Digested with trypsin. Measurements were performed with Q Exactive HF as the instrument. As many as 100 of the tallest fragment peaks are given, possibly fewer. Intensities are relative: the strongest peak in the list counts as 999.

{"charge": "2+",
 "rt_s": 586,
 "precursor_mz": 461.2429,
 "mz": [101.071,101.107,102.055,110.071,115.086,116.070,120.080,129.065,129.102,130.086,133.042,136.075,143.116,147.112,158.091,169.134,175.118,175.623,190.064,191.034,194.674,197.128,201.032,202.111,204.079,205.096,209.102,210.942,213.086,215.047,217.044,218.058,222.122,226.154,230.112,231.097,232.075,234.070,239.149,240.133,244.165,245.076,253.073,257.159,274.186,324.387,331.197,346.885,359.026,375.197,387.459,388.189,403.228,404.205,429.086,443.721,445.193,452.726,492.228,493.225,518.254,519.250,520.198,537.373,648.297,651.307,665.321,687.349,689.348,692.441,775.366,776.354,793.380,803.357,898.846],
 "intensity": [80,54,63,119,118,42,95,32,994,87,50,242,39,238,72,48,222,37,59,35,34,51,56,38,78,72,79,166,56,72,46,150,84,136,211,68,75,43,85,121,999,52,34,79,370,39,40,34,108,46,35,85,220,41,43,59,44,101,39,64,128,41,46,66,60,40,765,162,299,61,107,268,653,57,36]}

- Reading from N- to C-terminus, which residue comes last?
  Arginine (R).

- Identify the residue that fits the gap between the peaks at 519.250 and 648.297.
  The distance between the peaks is 129.047, which fits the residue mass of glutamate (E), 129.043.

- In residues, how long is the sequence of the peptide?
  Peptide length = 7 residues.

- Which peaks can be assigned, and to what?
  175.118 (y1) | 274.186 (y2) | 403.228 (y3) | 518.254 (y4) | 665.321 (y5) | 793.380 (y6) | 257.159 (b2) | 519.250 (b4) | 648.297 (b5) | 158.091 (y1-NH3) | 775.366 (y6-H2O) | 776.354 (y6-NH3) | 388.189 (y6-H2O++) | 239.149 (b2-H2O) | 240.133 (b2-NH3) | 101.107 (a1) | 452.726 (parent-NH3++) | 520.198 (int(QFDE)) | 101.071 (Q immonium) | 102.055 (E immonium) | 120.080 (F immonium)

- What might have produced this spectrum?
  KQFDEVR
Estimated confidence: 0.99

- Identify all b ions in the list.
  b2, b4 and b5.

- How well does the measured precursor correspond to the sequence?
  Calculated m/z: 461.2431; error: -0.4 ppm.

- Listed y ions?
  y1, y2, y3, y4, y5 and y6.